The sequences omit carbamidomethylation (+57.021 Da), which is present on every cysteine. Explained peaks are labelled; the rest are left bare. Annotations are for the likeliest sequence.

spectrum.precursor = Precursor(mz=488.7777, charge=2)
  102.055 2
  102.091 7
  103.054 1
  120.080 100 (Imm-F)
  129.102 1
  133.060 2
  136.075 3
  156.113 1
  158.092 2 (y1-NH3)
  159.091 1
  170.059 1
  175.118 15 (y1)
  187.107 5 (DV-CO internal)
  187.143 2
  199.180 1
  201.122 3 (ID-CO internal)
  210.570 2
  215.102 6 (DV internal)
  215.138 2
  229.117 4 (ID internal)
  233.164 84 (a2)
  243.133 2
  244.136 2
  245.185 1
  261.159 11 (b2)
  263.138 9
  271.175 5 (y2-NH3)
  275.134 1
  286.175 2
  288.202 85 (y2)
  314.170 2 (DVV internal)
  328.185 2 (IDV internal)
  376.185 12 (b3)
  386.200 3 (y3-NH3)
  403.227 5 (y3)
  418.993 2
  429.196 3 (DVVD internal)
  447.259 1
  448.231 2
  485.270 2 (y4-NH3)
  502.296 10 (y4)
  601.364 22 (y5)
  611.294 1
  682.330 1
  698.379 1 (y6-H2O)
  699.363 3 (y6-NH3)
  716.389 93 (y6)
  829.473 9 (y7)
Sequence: FIDVVDLR, probability 99%
PTMs: none; Chemical formula: C45H73N11O13; Error: +2.0 ppm; Explained intensity: 90%; Bonds covered: 7 of 7; Residues the ladder does not order: none

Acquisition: Sample origin: Actinia fragacea. enzyme=trypsin. Analysis was carried out on Q Exactive HF.